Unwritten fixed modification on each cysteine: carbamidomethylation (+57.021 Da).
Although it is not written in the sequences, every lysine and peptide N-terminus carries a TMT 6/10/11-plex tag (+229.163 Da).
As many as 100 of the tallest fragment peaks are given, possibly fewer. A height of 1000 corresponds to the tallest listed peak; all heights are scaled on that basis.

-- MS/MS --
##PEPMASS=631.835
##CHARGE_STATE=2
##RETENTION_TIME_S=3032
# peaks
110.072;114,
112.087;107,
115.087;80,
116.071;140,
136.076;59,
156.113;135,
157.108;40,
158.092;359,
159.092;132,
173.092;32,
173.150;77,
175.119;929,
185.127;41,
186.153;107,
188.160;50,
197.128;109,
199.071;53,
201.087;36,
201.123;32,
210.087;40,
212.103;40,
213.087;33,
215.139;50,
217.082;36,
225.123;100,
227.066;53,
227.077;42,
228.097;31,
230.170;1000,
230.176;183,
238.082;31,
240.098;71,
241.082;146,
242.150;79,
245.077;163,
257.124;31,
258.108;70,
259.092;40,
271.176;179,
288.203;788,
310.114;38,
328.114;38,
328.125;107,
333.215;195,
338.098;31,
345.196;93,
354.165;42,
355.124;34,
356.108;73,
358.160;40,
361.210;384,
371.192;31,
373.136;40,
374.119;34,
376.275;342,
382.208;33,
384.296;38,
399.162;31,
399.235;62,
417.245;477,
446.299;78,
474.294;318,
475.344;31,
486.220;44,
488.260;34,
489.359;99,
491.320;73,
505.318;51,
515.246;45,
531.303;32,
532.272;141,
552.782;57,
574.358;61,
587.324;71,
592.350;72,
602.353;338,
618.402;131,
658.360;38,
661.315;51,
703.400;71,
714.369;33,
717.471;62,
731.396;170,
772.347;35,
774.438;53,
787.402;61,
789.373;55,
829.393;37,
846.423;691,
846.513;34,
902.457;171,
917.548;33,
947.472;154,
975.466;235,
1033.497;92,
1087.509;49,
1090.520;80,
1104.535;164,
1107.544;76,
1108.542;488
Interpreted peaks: 175.119 (y1); 288.203 (y2); 417.245 (y3); 532.272 (y4); 661.315 (y5); 789.373 (y6); 902.457 (y7); 361.210 (b1); 474.294 (b2); 602.353 (b3); 731.396 (b4); 846.423 (b5); 975.466 (b6); 157.108 (y1-18); 158.092 (y1-17); 271.176 (y2-17); 399.235 (y3-18); 515.246 (y4-17); 772.347 (y6-17); 714.369 (b4-17); 829.393 (b5-17); 333.215 (a1); 446.299 (a2); 574.358 (a3); 703.400 (a4); 947.472 (a6); 217.082 (int. ED-28); 227.066 (int. ED-18); 240.098 (int. QE-18); 242.150 (int. LQ); 245.077 (int. ED); 258.108 (int. QE); 355.124 (int. QED-18); 356.108 (int. EDE-18); 358.160 (int. DEL); 371.192 (int. LQE); 373.136 (int. QED); 374.119 (int. EDE); 486.220 (int. LQED); 112.087 (imm. R-17); 230.170 (intact tag)
First choice: MLQEDELR
Reliability: very high, 99%
Modified residues: only the fixed ones
Formula: C50[13C]4H92N13[15N]O18S
Explained intensity: 63%
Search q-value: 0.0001
Organism: Homo sapiens
Measured neutral mass: 1261.655 Da
Residues whose order the peaks leave open: none

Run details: The sample was prepared from Homo sapiens. Conditions of this sample: run type: fraction series; material: cells; fraction: 1. The peptides come from proteins digested with trypsin. MS instrument: Q Exactive HF | fragmentation: HCD.